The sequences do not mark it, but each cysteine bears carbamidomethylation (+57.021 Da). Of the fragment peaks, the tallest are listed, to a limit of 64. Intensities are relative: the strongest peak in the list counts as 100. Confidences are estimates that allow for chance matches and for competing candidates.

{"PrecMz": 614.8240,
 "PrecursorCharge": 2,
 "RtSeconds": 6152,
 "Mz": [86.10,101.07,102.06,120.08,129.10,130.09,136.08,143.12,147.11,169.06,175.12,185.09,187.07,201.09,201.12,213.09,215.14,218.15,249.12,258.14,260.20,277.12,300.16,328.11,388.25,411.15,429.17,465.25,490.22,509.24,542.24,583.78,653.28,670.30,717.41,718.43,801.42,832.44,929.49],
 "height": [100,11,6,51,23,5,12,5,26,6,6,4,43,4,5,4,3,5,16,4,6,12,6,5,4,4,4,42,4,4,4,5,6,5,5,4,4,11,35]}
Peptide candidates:
#1 EGLPDDTIQIK, probability 0.99
Mods: none
Theoretical neutral mass: 1227.6347 Da
Backbone bonds with an ion: 7 of 10
Explained peaks:
* 147.11 = y1
* 260.20 = y2
* 388.25 = y3
* 717.41 = y6
* 832.44 = y7
* 929.49 = y8
* 465.25 = y8++
* 187.07 = b2
* 300.16 = b3
* 129.10 = y1-H2O
* 130.09 = y1-NH3
* 169.06 = b2-H2O
* 102.06 = a1
* 185.09 = int. PD-CO
* 213.09 = int. PD
* 215.14 = int. TI
* 328.11 = int. PDD
* 542.24 = int. PDDTI
* 670.30 = int. PDDTIQ
* 86.10 = immonium L/I
* 101.07 = immonium Q

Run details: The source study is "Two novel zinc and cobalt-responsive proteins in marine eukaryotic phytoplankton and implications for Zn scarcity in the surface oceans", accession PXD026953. The study asks how marine diatoms respond at the proteome level to scarce zinc and cobalt, and identifies two Zn/Co responsive proteins (ZCRP-A and ZCRP-B). In this dataset, Thalassiosira pseudonana cultures grown with added zinc (no cobalt) or with a range of added cobalt (no zinc) were analysed by label-free global proteomics. Log-phase biomass pooled from duplicate cultures; SDS/HEPES lysis, DTT/iodoacetamide, magnetic bead (SP3-like) cleanup, overnight trypsin digestion; reverse-phase LC-MS/MS on a Q Exactive, technical triplicate injections, spectral counting. Recorded for this sample: organism: Thalassiosira pseudonana; strain: CCMP1335; material: whole cells; treatment: zinc added (no cobalt); time: log phase; medium: EDTA-buffered trace metal seawater medium. Proteolysis: trypsin. Recorded on Q Exactive.